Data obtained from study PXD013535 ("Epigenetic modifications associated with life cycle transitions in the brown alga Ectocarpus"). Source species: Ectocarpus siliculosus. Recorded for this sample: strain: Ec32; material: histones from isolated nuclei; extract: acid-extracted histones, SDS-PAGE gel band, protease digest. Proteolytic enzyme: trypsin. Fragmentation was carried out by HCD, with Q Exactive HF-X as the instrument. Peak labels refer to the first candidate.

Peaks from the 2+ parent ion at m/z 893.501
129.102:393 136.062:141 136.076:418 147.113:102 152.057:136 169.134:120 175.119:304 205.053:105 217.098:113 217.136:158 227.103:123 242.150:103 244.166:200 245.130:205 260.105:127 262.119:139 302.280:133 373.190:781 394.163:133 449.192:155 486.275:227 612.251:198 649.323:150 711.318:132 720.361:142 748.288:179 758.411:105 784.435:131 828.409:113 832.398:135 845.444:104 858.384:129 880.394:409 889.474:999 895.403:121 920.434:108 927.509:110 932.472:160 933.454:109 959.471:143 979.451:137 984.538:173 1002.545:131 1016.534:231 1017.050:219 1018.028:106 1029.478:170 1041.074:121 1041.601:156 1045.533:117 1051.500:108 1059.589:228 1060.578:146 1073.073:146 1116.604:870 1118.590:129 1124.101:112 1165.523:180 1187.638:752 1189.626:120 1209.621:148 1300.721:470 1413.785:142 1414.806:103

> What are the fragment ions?
175.119 y1+
889.474 y9+
1002.545 y10+
1059.589 y11+
1116.604 y12+
1187.638 y13+
1300.721 y14+
1413.785 y15+
245.130 b2+
373.190 b3+
486.275 b4+
784.435 b8+
984.538 y10-H2O+
217.136 a2+
242.150 int QI
260.105 int MQ

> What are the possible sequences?
LMQILAGGLPSGVVSTSR (99%)

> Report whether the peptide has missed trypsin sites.
None present.

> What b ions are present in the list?
b2, b3, b4 and b8.